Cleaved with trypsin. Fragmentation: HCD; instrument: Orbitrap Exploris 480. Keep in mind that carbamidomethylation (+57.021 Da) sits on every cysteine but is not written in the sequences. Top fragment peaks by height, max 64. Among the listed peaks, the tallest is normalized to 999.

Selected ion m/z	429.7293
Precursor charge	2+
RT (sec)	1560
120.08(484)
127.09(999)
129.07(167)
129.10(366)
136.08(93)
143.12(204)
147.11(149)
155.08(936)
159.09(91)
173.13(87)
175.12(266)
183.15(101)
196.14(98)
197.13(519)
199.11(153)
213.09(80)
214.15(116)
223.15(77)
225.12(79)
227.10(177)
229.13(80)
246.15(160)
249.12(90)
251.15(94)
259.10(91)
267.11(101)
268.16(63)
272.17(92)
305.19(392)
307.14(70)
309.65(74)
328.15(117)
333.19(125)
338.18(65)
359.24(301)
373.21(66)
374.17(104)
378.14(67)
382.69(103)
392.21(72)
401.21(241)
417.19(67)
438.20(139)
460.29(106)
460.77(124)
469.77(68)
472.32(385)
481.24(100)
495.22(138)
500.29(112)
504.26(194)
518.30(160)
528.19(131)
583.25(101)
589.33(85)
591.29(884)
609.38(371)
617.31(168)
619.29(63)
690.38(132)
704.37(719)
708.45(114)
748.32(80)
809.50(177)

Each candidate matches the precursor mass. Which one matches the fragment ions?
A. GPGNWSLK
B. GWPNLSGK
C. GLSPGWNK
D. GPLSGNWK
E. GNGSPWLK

D, that is, GPLSGNWK.

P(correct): 0.90
Peak labels: 127.09: a2; 129.10: y1-H2O; 147.11: y1; 155.08: b2; 159.09: imm(W); 259.10: internal SGN; 268.16: b3; 333.19: y2; 392.21: y7-H2O^2+; 401.21: y7^2+; 504.26: y4; 591.29: y5; 704.37: y6